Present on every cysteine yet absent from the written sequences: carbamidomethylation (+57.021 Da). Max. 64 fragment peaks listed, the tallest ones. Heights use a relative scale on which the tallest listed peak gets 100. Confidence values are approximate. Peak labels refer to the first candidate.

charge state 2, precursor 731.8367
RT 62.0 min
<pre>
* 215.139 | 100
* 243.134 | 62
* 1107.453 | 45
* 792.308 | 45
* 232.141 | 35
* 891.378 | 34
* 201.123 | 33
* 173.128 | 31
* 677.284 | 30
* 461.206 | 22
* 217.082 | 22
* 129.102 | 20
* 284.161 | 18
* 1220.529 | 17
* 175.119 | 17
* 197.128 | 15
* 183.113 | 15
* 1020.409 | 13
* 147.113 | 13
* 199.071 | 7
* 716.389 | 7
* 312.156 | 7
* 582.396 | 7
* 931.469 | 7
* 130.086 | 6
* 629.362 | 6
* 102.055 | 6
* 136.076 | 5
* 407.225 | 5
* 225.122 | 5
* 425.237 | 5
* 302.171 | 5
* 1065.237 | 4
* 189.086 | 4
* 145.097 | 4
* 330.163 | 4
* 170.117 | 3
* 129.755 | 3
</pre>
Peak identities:
ion	m/z
a(1)+	102.055
int IS-CO	173.128
y(1)+	175.119
int IS-H2O	183.113
int SE-CO	189.086
int SE-H2O	199.071
int IS	201.123
a(2)+	215.139
int SE	217.082
b(2)-H2O+	225.122
y(2)+	232.141
b(2)+	243.134
int ISE-H2O	312.156
int ISE	330.163
b(4)-H2O+	425.237
y(4)+	461.206
y(6)+	677.284
y(7)+	792.308
y(8)+	891.378
y(9)+	1020.409
y(10)+	1107.453
y(11)+	1220.529
Interpretation: EIISEVDTDNDGR (prob. 0.99)
Mods: none | Mass error: +0.4 ppm | Bonds covered: 9 of 12 | Stretches of unproven order: E1-I2, T8-D9, N10-D11

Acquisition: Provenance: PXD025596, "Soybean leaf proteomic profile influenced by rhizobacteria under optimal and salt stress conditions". Sampled organism(s): Glycine max. The sample: material: leaf; setting: growth chamber, vermiculite; time: 28 days after planting. Enzyme: trypsin. Measured on Q Exactive HF.